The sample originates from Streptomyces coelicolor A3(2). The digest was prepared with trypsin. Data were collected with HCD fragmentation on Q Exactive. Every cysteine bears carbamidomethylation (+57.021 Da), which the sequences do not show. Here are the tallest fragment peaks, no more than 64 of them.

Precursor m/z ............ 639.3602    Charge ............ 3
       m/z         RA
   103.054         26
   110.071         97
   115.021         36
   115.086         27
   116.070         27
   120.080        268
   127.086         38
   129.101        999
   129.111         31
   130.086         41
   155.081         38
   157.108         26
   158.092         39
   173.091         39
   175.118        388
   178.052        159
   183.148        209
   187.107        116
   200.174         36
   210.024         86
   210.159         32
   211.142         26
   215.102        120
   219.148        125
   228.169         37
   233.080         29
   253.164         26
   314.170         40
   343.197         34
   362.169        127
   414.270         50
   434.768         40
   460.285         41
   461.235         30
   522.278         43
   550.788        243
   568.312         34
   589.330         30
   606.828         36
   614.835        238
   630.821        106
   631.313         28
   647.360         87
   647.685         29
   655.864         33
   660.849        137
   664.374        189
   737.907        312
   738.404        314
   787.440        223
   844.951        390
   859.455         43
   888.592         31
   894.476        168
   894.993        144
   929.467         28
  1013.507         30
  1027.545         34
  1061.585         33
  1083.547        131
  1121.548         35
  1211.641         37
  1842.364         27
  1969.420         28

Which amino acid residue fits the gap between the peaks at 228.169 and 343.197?
The observed gap, 115.028, agrees with the residue mass of aspartate (D), 115.027.

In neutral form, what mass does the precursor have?
From (m/z − 1.00728) × 3 we get 1915.059 Da.

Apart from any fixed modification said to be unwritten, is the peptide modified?
No, nothing to report.

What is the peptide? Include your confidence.
KVDVFVKGPGSGRETAIR
Confidence: firm, 99%
Alternative assignments: -

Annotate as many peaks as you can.
120.080: immonium F; 127.086: int(GP-CO); 155.081: int(GP); 157.108: y1-H2O; 158.092: y1-NH3; 173.091: int(TA); 175.118: y1; 187.107: int(VD-CO); 200.174: a2; 210.159: b2-H2O; 211.142: b2-NH3; 215.102: int(VD); 228.169: b2; 314.170: int(VDV); 343.197: b3; 362.169: int(DVF); 460.285: y4; 461.235: int(VDVF); 522.278: y10²⁺; 550.788: y11²⁺; 589.330: b5; 614.835: y12²⁺; 655.864: b13-NH3²⁺; 664.374: b13²⁺; 737.907: y14²⁺; 738.404: y14²⁺+i; 787.440: y15²⁺; 844.951: y16²⁺; 929.467: y9-NH3; 1083.547: y11-NH3; 1211.641: y12-NH3

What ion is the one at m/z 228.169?
m/z 228.169, ion b2, the first 2 residues (KV), charge 1+.

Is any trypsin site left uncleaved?
3 missed: after K1, K7 and R13.

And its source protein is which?
Small ribosomal subunit protein uS11 (rpsK, P72403), residues 86 to 103.